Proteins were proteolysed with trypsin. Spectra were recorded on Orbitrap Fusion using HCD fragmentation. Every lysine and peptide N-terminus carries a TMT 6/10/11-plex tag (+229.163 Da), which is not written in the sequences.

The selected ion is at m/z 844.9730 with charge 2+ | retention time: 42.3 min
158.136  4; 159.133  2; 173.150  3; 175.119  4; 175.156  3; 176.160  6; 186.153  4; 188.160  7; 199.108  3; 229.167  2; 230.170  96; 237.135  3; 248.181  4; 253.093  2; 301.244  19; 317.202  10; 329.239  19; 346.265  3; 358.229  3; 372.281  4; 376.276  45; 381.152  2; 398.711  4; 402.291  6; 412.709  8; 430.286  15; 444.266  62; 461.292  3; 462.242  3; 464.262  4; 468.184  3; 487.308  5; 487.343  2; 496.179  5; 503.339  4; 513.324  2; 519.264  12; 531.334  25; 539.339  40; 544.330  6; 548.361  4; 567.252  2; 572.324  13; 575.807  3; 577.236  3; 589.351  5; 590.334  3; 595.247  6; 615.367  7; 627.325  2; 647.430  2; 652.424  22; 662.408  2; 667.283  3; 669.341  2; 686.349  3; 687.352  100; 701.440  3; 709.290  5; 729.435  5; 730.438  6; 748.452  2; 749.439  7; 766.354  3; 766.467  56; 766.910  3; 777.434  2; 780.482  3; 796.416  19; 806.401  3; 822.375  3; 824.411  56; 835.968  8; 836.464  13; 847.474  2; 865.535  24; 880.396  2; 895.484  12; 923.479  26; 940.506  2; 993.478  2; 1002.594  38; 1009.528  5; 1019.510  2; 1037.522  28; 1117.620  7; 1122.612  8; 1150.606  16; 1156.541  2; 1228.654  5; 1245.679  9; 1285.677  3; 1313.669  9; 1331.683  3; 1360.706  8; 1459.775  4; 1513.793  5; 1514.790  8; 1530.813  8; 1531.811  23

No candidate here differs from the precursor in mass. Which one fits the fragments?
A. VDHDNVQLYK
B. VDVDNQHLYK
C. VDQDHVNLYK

Which one? C, VDQDHVNLYK. Matching the b and y ions to the spectrum gives 13 for A, 12 for B and 22 for C.

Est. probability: 99%
Ions assigned: 376.276: y(1); 539.339: y(2); 652.424: y(3); 766.467: y(4); 865.535: y(5); 1002.594: y(6); 1117.620: y(7); 1245.679: y(8); 1360.706: y(9); 329.239: b(1); 444.266: b(2); 572.324: b(3); 687.352: b(4); 824.411: b(5); 412.709: b(5)++; 923.479: b(6); 462.242: b(6)++; 1037.522: b(7); 519.264: b(7)++; 1150.606: b(8); 575.807: b(8)++; 1313.669: b(9); 748.452: y(4)-H2O; 749.439: y(4)-NH3; 1228.654: y(8)-NH3; 669.341: b(4)-H2O; 806.401: b(5)-H2O; 1019.510: b(7)-H2O; 301.244: a(1); 544.330: a(3); 796.416: a(5); 895.484: a(6); 1009.528: a(7); 1122.612: a(8); 1285.677: a(9); 835.968: parent-H2O++; 836.464: parent-NH3++; 237.135: internal HV; 253.093: internal DH; 381.152: internal QDH; 464.262: internal HVNL; 496.179: internal DQDH; 230.170: tag ion